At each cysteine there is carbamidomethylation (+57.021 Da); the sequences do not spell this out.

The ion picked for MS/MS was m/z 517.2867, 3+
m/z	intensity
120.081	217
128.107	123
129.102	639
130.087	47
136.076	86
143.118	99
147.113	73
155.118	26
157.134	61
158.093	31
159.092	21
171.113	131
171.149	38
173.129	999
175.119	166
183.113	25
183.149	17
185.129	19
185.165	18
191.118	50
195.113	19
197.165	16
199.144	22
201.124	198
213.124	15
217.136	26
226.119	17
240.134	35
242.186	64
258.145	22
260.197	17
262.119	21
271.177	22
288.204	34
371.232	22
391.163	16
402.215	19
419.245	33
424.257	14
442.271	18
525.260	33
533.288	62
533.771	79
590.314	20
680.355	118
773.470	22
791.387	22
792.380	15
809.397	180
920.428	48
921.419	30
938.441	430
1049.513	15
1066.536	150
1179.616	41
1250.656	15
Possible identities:
  TVVALKEEFNMLR (0.99)
Elemental formula: C69H116N18O20S
Precursor error: +3.1 ppm
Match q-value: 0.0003
Source protein: Ribosome-recycling factor (frr, P61310)
Residues: 16-28
Organism: Treponema denticola
Residues the ladder does not order: T1-V2
Fragment ions: 120.081 imm. F | 143.118 int(VA-CO) | 157.134 int(AL-CO) | 158.093 y1-NH3 | 171.113 int(VA) | 171.149 int(VV-CO) | 173.129 a2 | 175.119 y1 | 183.113 b2-H2O | 185.129 int(AL) | 199.144 int(VV) | 201.124 b2 | 240.134 int(KE-H2O) | 242.186 int(LK) | 258.145 int(KE) | 262.119 int(FN) | 271.177 y2-NH3 | 288.204 y2 | 371.232 b4 | 391.163 int(EFN) | 402.215 y3-NH3 | 419.245 y3 | 525.260 y8-NH3++ | 533.288 y4 | 533.771 y8++ | 590.314 y9++ | 680.355 y5 | 791.387 y6-H2O | 809.397 y6 | 920.428 y7-H2O | 921.419 y7-NH3 | 938.441 y7 | 1049.513 y8-NH3 | 1066.536 y8 | 1179.616 y9 | 1250.656 y10

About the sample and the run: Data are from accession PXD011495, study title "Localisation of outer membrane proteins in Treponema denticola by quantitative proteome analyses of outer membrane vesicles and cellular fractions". Sampled organism(s): Treponema denticola ATCC 35405. Conditions of this sample: strain: ATCC 35405. Protease: trypsin. The mass spectrometer used was Q Exactive, with HCD as the fragmentation method.